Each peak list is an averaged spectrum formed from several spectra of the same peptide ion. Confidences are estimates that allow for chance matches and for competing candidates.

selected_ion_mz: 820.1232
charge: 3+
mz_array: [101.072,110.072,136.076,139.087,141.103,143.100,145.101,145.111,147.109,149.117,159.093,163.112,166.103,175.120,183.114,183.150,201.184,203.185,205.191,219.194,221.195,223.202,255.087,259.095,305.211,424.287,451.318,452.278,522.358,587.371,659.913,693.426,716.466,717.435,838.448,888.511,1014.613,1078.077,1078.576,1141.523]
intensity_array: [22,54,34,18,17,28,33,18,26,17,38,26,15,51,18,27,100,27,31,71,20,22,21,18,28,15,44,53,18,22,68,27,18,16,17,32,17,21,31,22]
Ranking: {"[+304.2054]-FSETEQNGK[+304.2054]LEWLIR": "90%"}
Formula: C97[13C]14H176N28[15N]2O32
Explained intensity: 25%
Protein: Formate dehydrogenase, nitrate-inducible, iron-sulfur subunit (fdnH, P0AAJ3)
Residues: 82-96
Species: Escherichia coli
Residues whose order the peaks leave open: S2-N7, G8-E11, W12-I14
Peak labels:
mz,ion
175.120,y1
587.371,y4
659.913,y8(2+)
452.278,b1
424.287,a1
101.072,imm Q
159.093,imm W
305.211,cleaved tag

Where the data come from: The sample analysed here came from Escherichia coli. Ion dissociation was performed by HCD.